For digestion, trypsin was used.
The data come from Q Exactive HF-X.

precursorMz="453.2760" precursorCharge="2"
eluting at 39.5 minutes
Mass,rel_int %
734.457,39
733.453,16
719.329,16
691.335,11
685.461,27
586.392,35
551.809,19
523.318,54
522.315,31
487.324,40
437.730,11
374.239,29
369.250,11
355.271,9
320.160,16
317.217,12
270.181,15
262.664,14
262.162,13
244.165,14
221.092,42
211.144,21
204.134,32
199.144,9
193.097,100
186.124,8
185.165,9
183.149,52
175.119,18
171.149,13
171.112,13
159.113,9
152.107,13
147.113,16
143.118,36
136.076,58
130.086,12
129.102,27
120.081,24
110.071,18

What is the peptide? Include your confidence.
GYVVLGIGK
Estimated probability: 0.99

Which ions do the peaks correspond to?
* 147.11 = y1 +K
* 204.13 = y2 +G
* 317.22 = y3 +I
* 374.24 = y4 +G
* 487.32 = y5 +L
* 244.17 = y5++
* 586.39 = y6 +V
* 685.46 = y7 +V
* 221.09 = b2 +GY
* 320.16 = b3 +V
* 129.10 = y1-H2O
* 130.09 = y1-NH3
* 186.12 = y2-H2O
* 193.10 = a2
* 143.12 = int LG-CO
* 171.11 = int LG
* 171.15 = int VV-CO
* 199.14 = int VV
* 270.18 = int VLG
* 369.25 = int VVLG
* 136.08 = Y immonium

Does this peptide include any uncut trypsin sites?
No missed sites.

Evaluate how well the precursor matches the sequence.
Computed m/z 453.2764, giving -0.8 ppm error.

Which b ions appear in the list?
b2 and b3.